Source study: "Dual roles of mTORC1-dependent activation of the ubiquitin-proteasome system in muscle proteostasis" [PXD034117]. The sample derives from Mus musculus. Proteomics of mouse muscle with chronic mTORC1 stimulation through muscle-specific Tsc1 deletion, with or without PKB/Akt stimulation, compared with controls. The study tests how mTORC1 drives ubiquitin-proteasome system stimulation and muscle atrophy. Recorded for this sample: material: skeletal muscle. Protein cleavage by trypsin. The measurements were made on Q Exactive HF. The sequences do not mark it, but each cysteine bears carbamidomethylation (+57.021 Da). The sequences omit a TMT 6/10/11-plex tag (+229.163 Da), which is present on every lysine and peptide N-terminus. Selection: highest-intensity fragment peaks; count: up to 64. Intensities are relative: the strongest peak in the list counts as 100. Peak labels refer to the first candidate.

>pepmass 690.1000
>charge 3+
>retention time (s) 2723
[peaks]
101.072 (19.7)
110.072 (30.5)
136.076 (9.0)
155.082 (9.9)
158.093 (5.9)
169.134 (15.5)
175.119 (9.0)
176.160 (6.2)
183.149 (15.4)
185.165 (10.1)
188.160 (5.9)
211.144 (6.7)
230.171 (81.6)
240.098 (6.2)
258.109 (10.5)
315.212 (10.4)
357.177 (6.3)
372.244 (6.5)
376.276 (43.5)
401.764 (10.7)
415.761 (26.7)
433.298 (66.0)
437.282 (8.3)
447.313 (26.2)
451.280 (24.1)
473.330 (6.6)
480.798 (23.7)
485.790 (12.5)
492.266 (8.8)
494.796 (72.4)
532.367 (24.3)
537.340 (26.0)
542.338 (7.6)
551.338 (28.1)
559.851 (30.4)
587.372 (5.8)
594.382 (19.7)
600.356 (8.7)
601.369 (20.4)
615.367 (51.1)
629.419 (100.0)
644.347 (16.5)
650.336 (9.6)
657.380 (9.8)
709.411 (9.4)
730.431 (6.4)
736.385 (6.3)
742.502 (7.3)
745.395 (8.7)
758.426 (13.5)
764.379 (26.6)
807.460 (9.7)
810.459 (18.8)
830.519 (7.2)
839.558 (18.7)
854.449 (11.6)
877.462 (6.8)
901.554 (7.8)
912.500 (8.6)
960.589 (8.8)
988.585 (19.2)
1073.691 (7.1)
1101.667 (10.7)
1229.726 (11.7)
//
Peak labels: y1 +K (376.276), y2 +G (433.298), y3 +V (532.367), y4 +P (629.419), y4++ (315.212), y5 +L (742.502), y6 +P (839.558), b3 +KNE (830.519), b3++ (415.761), b4 +A (901.554), b4++ (451.280), b5 +S (988.585), b5++ (494.796), b6 +L (1101.667), b6++ (551.338), b7 +Q (1229.726), b7++ (615.367), b5-H2O++ (485.790), a5 (960.589), PL-CO internal (183.149), PL internal (211.144), imm. Q (101.072), intact tag (230.171)
Likeliest peptide: KNEASLQPLPVGK
Estimated confidence: almost certain, 99%
PTMs: only the fixed ones
Formula: C85[13C]12H165N20[15N]3O25
Calculated mass: 2067.2661 Da
Bond coverage: 10 of 12
Protein: Xin actin-binding repeat-containing protein 2 (Xirp2, Q4U4S6)
Position in protein: 1948-1960
Organism: Mus musculus
Measured neutral mass: 2067.278 Da